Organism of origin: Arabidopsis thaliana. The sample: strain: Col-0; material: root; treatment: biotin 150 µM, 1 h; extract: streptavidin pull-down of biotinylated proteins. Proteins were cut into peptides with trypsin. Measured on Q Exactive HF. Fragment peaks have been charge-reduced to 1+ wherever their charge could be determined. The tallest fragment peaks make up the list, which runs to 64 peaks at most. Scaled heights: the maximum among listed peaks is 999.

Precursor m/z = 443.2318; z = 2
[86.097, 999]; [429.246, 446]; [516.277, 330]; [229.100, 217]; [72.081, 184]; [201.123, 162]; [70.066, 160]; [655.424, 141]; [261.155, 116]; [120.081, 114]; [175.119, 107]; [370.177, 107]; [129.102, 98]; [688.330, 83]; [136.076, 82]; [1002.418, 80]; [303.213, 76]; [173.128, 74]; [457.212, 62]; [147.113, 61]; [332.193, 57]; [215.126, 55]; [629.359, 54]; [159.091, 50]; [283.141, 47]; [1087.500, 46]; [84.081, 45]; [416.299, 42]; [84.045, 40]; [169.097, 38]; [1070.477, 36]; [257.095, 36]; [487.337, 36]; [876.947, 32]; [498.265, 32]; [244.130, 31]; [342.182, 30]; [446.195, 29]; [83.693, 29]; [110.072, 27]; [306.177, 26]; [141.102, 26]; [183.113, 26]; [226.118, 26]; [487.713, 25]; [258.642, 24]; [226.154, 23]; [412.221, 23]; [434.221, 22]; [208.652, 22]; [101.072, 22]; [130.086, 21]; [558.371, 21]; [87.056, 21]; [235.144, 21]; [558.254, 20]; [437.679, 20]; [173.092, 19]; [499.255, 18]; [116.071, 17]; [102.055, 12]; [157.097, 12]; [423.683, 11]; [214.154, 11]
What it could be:
- C(pyrocam)LLSPANK (likely, 75%)
Observed mass: 884.449 Da
Fragment annotation:
[86.097, 999] L/I immonium; [429.246, 446] y4; [516.277, 330] y5; [229.100, 217] a2; [72.081, 184] none; [201.123, 162] int. LS; [70.066, 160] P immonium; [655.424, 141] none; [261.155, 116] y2; [120.081, 114] none; [175.119, 107] none; [370.177, 107] b3; [129.102, 98] y1-18; [688.330, 83] none; [136.076, 82] none; [1002.418, 80] none; [303.213, 76] none; [173.128, 74] int. LS-28; [457.212, 62] b4; [147.113, 61] y1; [332.193, 57] y3; [215.126, 55] y4^2; [629.359, 54] y6; [159.091, 50] none; [283.141, 47] int. PAN; [1087.500, 46] none; [84.081, 45] K-17 immonium; [416.299, 42] none; [84.045, 40] none; [169.097, 38] int. PA; [1070.477, 36] none; [257.095, 36] b2; [487.337, 36] none; [876.947, 32] none; [498.265, 32] y5-18; [244.130, 31] y2-17; [342.182, 30] a3; [446.195, 29] none; [83.693, 29] none; [110.072, 27] none; [306.177, 26] y6-18^2; [141.102, 26] int. PA-28; [183.113, 26] int. LS-18; [226.118, 26] none; [487.713, 25] none; [258.642, 24] y5^2; [226.154, 23] none; [412.221, 23] y4-17; [434.221, 22] prec-18^2; [208.652, 22] none; [101.072, 22] none; [130.086, 21] y1-17; [558.371, 21] none; [87.056, 21] N immonium; [235.144, 21] none; [558.254, 20] none; [437.679, 20] none; [173.092, 19] none; [499.255, 18] y5-17; [116.071, 17] none; [102.055, 12] none; [157.097, 12] none; [423.683, 11] none; [214.154, 11] none